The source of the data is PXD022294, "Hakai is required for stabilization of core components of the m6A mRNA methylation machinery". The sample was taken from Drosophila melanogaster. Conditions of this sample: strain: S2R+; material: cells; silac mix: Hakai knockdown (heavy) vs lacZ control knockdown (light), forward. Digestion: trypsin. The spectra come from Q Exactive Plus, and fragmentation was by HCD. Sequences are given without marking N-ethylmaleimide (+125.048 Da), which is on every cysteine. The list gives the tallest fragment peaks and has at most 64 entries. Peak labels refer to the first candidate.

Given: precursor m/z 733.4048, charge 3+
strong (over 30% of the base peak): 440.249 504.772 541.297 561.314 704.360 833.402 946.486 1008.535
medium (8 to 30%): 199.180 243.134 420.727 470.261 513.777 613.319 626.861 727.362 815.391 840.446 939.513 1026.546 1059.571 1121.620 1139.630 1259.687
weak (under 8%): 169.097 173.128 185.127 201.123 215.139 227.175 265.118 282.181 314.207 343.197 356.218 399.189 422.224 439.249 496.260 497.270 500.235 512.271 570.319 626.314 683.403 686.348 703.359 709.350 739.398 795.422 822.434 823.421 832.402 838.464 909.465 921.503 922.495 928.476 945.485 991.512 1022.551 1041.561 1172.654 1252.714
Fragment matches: 173.128 [SL-CO internal] | 185.127 [y1] | 199.180 [LL-CO internal] | 201.123 [SL internal] | 215.139 [LE-CO internal] | 227.175 [LL internal] | 243.134 [LE internal] | 265.118 [YT internal] | 314.207 [SLL internal] | 343.197 [y3] | 356.218 [LLE internal] | 399.189 [PTEA internal] | 440.249 [y4] | 500.235 [b5] | 512.271 [PTEAI internal] | 541.297 [y5] | 613.319 [b6] | 626.314 [PTEAIN internal] | 686.348 [y6-H2O] | 704.360 [y6] | 709.350 [b7-H2O] | 727.362 [b7] | 815.391 [y7-H2O] | 822.434 [b8-H2O] | 823.421 [b8-NH3] | 833.402 [y7] | 840.446 [b8] | 921.503 [b9-H2O] | 922.495 [b9-NH3] | 928.476 [y8-H2O] | 939.513 [b9] | 946.486 [y8] | 1008.535 [b10-H2O] | 1026.546 [b10] | 1041.561 [y9-H2O] | 1059.571 [y9] | 1121.620 [b11-H2O] | 1139.630 [b11] | 1172.654 [y10] | 1252.714 [b12] | 1259.687 [y11]
Likeliest peptide: TPTEAINLVSLLLEYTPSAR(+10.01)
Confidence in the match: almost certain
Mods: a heavy SILAC label on R20 | Calculated monoisotopic mass: 2197.1870 Da | Precursor mass error: +2.5 ppm | Matched intensity: 75% | Bonds covered: 14 of 19 | Observed mass: 2197.193 Da